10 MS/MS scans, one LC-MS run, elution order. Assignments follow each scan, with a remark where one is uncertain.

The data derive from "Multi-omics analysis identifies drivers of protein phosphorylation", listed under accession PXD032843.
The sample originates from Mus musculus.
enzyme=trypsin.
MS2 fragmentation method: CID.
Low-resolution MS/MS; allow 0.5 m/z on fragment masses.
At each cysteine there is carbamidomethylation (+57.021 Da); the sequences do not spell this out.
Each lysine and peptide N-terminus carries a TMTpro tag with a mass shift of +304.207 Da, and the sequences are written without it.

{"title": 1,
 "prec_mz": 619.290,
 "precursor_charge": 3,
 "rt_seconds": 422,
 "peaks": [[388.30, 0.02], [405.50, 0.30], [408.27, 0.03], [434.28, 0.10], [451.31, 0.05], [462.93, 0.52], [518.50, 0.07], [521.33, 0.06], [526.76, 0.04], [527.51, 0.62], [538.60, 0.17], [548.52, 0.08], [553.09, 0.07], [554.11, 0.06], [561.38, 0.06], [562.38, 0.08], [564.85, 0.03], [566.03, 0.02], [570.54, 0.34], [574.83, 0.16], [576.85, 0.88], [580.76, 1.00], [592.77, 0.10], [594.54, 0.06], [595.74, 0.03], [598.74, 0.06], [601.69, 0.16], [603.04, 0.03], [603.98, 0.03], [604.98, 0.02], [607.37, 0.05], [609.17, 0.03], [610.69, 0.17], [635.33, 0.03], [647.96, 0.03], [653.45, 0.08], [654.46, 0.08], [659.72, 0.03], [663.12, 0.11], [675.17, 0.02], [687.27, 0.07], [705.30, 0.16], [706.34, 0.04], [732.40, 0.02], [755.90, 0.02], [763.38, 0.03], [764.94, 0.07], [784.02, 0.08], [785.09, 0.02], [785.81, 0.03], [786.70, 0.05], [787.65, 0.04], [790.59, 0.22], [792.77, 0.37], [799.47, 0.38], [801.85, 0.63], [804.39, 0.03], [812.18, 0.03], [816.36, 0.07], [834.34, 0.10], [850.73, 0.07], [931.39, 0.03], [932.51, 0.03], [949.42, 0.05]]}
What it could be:
1. ESS[+79.9663]DEDRDSK: 0.55
2. ES[+79.9663]SDEDRDSK: 0.40
Fragment assignments (first sequence): 405.50 -> y4++, 434.28 -> b1+, 451.31 -> y1+, 462.93 -> y5++, 527.51 -> y6++, 538.60 -> y2+, 610.69 -> b8-H3PO4++, 653.45 -> y3+, 663.12 -> y9-H3PO4++, 705.30 -> b4-H3PO4+, 706.34 -> b4-H3PO4+ M+1, 834.34 -> b5-H3PO4+, 932.51 -> b5+, 949.42 -> b6-H3PO4+

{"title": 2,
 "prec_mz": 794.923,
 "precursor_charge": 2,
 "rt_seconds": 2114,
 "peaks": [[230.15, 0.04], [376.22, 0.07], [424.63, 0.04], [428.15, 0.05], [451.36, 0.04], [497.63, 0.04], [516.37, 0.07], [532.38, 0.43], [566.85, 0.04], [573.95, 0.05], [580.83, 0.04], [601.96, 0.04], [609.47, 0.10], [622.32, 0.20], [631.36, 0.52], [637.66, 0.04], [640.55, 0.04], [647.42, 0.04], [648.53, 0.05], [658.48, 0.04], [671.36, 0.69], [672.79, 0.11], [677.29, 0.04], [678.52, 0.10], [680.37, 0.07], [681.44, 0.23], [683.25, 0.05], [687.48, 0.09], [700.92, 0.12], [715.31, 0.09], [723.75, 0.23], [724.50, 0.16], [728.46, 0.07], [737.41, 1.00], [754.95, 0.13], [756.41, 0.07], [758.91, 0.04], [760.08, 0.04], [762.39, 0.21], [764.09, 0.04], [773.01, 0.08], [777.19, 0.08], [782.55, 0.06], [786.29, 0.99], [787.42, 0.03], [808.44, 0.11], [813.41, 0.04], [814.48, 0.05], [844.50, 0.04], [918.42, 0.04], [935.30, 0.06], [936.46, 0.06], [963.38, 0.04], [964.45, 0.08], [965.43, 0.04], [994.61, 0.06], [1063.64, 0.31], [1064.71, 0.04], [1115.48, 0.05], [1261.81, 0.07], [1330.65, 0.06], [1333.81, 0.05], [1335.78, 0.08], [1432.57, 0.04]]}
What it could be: unknown

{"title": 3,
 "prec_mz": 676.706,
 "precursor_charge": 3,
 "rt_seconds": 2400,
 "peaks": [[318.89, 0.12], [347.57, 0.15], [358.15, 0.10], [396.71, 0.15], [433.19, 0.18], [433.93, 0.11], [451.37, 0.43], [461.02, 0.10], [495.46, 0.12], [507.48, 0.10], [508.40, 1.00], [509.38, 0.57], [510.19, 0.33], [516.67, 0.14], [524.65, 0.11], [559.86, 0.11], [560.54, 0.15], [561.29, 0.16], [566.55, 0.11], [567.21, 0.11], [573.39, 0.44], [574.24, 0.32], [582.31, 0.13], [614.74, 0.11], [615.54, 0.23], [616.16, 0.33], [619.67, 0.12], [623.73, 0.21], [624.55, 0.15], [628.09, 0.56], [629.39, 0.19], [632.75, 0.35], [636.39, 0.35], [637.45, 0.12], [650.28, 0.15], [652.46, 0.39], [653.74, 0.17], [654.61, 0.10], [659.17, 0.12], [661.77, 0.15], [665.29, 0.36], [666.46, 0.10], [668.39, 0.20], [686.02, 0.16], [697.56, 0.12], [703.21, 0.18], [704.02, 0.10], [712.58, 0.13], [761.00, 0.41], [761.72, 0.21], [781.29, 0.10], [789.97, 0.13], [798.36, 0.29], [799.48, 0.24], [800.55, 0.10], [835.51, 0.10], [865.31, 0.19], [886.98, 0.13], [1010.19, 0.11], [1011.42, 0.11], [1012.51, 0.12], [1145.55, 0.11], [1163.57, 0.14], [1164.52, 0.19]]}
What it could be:
1. VSS[+79.9663]PPPTITQQGK: 0.55
2. VS[+79.9663]SPPPTITQQGK: 0.15
3. anything else: 0.30
Fragment assignments (first sequence): 318.89 -> y3++, 451.37 -> y1+, 508.40 -> y2+, 573.39 -> b8-H2O++, 582.31 -> b8++, 632.75 -> b9++, 636.39 -> y3+, 686.02 -> y10++, 761.00 -> b11++, 1163.57 -> b8+

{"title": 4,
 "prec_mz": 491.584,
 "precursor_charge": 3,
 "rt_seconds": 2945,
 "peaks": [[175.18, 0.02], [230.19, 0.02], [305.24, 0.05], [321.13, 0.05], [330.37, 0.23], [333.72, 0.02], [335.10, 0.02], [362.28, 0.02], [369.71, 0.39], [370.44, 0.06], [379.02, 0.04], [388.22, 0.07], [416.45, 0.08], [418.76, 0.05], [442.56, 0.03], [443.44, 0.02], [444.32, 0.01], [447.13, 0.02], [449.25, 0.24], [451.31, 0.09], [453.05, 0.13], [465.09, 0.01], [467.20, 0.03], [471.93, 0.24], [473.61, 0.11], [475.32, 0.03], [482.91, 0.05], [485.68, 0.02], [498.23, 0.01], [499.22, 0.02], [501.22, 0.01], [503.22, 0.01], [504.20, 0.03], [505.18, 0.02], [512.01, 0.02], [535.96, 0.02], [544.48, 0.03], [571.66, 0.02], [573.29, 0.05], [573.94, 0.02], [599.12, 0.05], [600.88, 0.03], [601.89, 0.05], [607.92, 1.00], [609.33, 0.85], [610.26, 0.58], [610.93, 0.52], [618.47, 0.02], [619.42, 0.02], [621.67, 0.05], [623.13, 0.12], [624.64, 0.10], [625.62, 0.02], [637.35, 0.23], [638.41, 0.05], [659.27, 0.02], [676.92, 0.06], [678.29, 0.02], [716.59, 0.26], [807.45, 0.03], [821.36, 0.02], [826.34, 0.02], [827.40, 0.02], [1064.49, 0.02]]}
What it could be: unknown

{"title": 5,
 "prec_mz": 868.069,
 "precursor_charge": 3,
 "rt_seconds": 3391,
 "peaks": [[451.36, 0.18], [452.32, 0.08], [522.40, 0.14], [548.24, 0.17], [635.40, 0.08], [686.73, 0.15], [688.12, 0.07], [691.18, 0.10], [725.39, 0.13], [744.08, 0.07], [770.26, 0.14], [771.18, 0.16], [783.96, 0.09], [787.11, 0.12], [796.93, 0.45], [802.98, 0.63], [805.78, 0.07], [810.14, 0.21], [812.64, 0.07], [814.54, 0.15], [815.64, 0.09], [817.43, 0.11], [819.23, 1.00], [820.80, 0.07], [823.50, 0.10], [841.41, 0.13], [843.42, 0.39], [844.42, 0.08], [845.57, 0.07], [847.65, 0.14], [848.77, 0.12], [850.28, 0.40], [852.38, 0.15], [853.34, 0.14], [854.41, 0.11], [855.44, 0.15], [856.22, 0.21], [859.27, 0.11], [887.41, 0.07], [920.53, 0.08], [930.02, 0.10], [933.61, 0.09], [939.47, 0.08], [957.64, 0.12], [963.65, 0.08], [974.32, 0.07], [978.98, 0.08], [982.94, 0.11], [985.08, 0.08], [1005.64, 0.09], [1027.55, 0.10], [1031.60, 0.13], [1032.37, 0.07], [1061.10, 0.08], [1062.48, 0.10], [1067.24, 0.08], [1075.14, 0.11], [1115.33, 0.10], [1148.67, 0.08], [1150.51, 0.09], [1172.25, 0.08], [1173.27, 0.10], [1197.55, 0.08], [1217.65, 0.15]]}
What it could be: no peptide assigned

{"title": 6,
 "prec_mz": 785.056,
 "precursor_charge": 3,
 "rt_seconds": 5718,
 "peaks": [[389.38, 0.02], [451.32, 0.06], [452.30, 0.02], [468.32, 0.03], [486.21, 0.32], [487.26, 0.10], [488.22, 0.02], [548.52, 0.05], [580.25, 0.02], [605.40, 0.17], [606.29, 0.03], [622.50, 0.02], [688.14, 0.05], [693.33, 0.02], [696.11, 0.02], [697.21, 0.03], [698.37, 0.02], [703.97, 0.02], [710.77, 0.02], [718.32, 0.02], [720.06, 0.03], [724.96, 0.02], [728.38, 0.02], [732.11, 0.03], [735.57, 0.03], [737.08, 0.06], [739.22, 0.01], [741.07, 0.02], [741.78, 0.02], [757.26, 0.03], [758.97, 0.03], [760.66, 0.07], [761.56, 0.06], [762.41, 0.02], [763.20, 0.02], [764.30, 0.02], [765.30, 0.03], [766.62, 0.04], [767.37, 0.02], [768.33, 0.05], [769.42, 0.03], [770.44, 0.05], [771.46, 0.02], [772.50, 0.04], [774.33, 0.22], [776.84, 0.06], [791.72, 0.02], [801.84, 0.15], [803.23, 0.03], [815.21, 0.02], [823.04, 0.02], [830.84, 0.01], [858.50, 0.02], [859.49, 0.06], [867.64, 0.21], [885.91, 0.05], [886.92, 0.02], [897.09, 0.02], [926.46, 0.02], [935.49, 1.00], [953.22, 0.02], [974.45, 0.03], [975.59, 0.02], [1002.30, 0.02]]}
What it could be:
1. GLGSS[+79.9663]ET[+79.9663]VGSVGGHGRK: 0.10
2. GLGSS[+79.9663]ETVGS[+79.9663]VGGHGRK: 0.10
3. GLGS[+79.9663]S[+79.9663]ETVGSVGGHGRK: 0.10
4. anything else: 0.70
Fragment assignments (first sequence): 451.32 -> y1+, 452.30 -> y1+ M+1, 735.57 -> y12-H3PO4++, 801.84 -> y4+, 858.50 -> y5+, 867.64 -> y13++

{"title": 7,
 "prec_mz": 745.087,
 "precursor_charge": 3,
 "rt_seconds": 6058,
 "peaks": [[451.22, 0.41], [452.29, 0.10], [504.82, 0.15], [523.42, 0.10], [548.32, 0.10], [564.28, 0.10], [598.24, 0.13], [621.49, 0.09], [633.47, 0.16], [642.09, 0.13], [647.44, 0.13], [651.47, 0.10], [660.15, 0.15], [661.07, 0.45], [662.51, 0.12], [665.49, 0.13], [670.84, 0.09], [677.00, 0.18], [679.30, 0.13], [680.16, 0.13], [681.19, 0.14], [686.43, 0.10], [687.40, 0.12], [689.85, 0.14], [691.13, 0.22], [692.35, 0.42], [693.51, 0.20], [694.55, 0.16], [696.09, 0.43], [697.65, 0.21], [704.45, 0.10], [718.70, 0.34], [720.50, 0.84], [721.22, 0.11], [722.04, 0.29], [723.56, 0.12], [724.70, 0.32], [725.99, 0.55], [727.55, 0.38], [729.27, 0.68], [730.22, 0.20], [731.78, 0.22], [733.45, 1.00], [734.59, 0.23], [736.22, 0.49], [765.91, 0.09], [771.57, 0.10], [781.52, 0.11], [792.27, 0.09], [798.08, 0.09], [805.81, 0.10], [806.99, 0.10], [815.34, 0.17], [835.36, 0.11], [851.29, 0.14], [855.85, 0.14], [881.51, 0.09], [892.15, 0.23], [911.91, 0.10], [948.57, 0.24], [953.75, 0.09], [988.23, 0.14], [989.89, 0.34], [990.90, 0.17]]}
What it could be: none found

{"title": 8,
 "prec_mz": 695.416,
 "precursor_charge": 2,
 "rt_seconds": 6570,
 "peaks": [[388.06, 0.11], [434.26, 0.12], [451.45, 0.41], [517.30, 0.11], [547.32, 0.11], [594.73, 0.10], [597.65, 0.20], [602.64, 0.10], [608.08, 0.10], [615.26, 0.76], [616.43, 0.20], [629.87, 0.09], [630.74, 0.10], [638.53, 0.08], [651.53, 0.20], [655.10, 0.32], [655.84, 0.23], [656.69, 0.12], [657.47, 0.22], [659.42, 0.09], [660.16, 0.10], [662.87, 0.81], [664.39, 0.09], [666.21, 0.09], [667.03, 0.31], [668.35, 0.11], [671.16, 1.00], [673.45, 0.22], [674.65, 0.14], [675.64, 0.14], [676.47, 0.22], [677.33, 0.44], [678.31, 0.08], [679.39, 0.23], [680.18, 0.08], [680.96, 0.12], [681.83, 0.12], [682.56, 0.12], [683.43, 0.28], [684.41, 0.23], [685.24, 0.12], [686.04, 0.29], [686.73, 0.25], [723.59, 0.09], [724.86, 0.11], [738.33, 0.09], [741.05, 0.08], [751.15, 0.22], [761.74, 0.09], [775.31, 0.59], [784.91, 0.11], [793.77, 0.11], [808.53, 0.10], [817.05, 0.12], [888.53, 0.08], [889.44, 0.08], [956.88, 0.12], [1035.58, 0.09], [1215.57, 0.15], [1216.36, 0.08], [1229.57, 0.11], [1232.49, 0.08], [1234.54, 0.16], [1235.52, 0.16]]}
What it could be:
1. EIIDLVLDR: 0.65
2. anything else: 0.35
Fragment assignments: 434.26 -> b1+, 547.32 -> b2+, 615.26 -> y5+, 616.43 -> y5+ M+1, 660.16 -> b3+, 775.31 -> b4+, 888.53 -> b5+, 1215.57 -> b8+

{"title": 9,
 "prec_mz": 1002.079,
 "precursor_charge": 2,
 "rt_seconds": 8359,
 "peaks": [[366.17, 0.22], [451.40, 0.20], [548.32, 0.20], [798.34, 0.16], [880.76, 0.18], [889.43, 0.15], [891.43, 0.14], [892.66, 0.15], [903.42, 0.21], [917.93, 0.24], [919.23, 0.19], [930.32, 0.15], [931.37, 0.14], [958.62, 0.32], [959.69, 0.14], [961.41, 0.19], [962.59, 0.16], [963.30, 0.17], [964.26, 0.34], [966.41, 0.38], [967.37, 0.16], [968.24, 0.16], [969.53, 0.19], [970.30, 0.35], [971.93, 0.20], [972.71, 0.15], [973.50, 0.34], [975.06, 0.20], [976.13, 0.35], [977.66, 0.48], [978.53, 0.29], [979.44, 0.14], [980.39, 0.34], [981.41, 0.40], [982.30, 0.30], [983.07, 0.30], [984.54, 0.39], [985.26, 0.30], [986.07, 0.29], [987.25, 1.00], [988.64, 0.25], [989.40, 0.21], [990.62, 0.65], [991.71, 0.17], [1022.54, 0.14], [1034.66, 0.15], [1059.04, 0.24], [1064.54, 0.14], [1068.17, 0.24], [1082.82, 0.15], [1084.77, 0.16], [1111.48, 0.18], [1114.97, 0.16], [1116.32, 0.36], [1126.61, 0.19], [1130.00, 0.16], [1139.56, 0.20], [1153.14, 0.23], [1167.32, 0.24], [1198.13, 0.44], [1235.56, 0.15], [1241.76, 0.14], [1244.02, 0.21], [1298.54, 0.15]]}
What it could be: no confident match

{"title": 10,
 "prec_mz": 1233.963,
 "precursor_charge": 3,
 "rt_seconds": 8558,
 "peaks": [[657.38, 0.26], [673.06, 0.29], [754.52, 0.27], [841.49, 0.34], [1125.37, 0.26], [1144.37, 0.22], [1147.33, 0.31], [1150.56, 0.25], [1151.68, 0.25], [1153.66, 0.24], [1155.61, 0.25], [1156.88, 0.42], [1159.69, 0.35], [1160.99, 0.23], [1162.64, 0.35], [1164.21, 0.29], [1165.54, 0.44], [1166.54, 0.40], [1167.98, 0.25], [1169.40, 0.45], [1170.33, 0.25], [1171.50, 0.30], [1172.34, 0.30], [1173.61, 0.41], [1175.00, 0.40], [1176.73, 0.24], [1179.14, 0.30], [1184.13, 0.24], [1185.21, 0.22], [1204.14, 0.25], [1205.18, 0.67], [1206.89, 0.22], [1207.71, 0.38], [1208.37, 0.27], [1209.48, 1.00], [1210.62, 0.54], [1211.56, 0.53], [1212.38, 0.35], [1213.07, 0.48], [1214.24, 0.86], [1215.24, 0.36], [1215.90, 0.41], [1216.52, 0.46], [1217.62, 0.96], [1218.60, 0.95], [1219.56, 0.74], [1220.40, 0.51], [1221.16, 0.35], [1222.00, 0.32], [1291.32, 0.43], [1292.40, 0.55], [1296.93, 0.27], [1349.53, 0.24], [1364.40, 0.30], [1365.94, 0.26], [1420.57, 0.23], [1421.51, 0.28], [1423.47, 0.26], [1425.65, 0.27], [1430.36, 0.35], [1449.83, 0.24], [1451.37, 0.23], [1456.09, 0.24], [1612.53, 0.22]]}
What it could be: no reliable match